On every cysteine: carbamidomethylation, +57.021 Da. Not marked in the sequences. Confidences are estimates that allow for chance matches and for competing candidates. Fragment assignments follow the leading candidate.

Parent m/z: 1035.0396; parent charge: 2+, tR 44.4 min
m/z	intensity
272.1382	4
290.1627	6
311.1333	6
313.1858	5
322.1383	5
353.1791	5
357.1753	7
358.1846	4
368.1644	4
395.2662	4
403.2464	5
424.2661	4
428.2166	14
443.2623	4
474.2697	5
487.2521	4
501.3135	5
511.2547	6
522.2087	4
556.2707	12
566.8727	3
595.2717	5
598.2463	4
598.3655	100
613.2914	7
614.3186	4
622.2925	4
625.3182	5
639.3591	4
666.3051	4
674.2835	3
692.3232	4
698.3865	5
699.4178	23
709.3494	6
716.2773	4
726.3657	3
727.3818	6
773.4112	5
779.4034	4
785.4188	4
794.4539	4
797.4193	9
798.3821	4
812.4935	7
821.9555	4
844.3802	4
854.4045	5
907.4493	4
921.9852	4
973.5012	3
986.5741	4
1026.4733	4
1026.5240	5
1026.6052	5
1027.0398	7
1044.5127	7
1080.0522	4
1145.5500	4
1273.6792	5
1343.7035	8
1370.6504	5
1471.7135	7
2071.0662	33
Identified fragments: 501.3135 is y4 | 598.3655 is y5 +P | 699.4178 is y6 +T | 812.4935 is y7 +L | 1026.6052 is y9 +DV | 1343.7035 is y12 +ADM | 357.1753 is b3 +LNE | 428.2166 is b4 +A | 556.2707 is b5 +Q | 613.2914 is b6 +G | 726.3657 is b7 +L | 797.4193 is b8 +A | 1370.6504 is b13 | 1471.7135 is b14 +T | 272.1382 is y2-NH3 | 595.2717 is b6-H2O | 709.3494 is b7-NH3 | 779.4034 is b8-H2O | 1026.4733 is b10-NH3 | 698.3865 is a7 | 1026.5240 is precursor-NH3++
Best hit: LNEAQGLADMDVLTPVLNR
How sure: 99%
Mods: none | Formula: C88H149N25O30S | Theoretical neutral mass: 2068.0623 Da | Share of listed intensity explained: 53% | Bond coverage: 11 of 18 | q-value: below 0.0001 | Protein: diguanylate cyclase (dgcA, A0A0H3CCZ8) | Location: 76-94 | Taxon: Caulobacter vibrioides

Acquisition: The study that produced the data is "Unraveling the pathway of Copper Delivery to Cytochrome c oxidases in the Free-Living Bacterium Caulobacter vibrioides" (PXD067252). The material is from Caulobacter vibrioides NA1000. Sample details: strain: NA1000; material: whole cells. Digestion enzyme: trypsin. The instrument was timsTOF Pro.